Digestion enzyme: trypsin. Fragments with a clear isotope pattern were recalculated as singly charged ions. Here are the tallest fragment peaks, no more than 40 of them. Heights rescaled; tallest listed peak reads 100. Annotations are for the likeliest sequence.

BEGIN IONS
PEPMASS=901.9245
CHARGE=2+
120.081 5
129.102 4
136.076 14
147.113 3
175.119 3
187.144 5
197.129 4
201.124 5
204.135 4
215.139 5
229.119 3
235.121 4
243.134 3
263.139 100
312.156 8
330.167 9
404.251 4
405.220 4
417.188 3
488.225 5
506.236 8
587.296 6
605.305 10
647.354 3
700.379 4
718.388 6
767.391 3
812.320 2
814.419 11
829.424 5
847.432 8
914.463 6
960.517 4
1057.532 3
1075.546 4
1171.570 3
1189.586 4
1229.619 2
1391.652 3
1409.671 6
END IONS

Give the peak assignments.
263.14 y2 | 136.08 imm. Y | 605.31 b6 | 506.24 b5 | 847.43 b8 | 718.39 b7 | 1409.67 b13 | 587.30 b6-H2O | 488.23 b5-H2O | 201.12 LD-CO internal | 215.14 IE-CO internal | 829.42 b8-H2O | 120.08 imm. F | 1075.55 b10 | 1189.59 b11 | 700.38 b7-H2O | 235.12 PH internal | 960.52 b9 | 1171.57 b11-H2O | 243.13 IE internal | 1391.65 b13-H2O | 229.12 LD internal | 647.35 PHAVIE internal | 1057.53 b10-H2O | 417.19 b4-H2O

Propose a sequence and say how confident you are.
{"EAPHAVIELDNYGMPF": "99%"}

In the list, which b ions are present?
b5, b6, b7, b8, b9, b10, b11 and b13.

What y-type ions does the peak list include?
y2.